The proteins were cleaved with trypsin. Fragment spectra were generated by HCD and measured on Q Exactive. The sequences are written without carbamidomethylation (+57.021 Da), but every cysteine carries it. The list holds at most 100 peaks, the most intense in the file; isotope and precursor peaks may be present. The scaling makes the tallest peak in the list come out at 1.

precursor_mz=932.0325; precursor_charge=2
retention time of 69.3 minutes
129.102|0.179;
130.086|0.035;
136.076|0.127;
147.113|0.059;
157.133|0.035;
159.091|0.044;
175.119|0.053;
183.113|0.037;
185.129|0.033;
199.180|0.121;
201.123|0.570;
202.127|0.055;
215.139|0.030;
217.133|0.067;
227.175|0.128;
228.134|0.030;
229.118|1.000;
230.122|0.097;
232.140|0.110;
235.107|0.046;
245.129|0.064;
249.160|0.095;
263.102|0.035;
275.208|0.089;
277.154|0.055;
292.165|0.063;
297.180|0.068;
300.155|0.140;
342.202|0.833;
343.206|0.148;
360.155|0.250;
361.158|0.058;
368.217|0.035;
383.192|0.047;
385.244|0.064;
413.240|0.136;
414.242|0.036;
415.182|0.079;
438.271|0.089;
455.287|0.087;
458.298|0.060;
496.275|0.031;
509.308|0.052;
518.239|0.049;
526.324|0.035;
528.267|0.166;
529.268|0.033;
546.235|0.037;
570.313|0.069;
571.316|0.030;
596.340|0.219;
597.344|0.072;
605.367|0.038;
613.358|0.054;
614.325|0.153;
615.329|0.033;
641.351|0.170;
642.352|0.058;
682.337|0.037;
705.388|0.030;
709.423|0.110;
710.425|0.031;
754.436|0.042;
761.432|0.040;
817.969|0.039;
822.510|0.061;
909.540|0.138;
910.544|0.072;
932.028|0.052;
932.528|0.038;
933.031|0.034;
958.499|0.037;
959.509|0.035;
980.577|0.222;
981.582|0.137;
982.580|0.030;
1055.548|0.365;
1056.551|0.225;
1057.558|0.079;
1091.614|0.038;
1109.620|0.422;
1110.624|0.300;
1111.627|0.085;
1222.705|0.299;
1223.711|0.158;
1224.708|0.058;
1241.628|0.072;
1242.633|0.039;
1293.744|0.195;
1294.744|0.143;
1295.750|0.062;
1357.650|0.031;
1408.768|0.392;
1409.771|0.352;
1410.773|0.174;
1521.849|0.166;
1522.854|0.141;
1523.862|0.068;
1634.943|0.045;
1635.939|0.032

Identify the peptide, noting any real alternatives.
DILLDALEASLISAYKK [99%]

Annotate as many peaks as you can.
{"129.102": "y1-H2O", "130.086": "y1-NH3", "136.076": "Imm-Y", "147.113": "y1", "157.133": "AL-CO internal", "185.129": "AL internal", "199.180": "IL-CO internal", "201.123": "a2", "202.127": "a2 isotope", "227.175": "IL internal", "229.118": "b2", "230.122": "b2 isotope", "235.107": "AY internal", "275.208": "y2", "292.165": "YK internal", "300.155": "LDA internal", "342.202": "b3", "343.206": "b3 isotope", "385.244": "ASLI internal", "413.240": "LLDA internal", "414.242": "LLDA internal isotope", "438.271": "y3", "455.287": "b4", "509.308": "y4", "570.313": "b5", "571.316": "b5 isotope", "596.340": "y5", "597.344": "y5 isotope", "613.358": "a6", "641.351": "b6", "642.352": "b6 isotope", "709.423": "y6", "710.425": "y6 isotope", "754.436": "b7", "761.432": "y14++", "817.969": "y15++", "822.510": "y7", "909.540": "y8", "910.544": "y8 isotope", "932.028": "precursor++", "932.528": "precursor++ isotope", "933.031": "precursor++ 2nd isotope", "980.577": "y9", "981.582": "y9 isotope", "982.580": "y9 2nd isotope", "1091.614": "y10-H2O", "1109.620": "y10", "1110.624": "y10 isotope", "1111.627": "y10 2nd isotope", "1222.705": "y11", "1223.711": "y11 isotope", "1224.708": "y11 2nd isotope", "1293.744": "y12", "1294.744": "y12 isotope", "1295.750": "y12 2nd isotope", "1408.768": "y13", "1409.771": "y13 isotope", "1410.773": "y13 2nd isotope", "1521.849": "y14", "1522.854": "y14 isotope", "1523.862": "y14 2nd isotope", "1634.943": "y15", "1635.939": "y15 isotope"}

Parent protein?
Transcription termination/antitermination protein NusA (nusA, U4Q8N7, Tepidanaerobacter acetatoxydans), residues 27 to 43.

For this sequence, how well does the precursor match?
We calculate m/z 932.0273, so the error is +5.6 ppm.

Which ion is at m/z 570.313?
The ion b5 gives the peak at m/z 570.313; it corresponds to the first 5 residues (DILLD), charge 1+.

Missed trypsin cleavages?
1: after K16.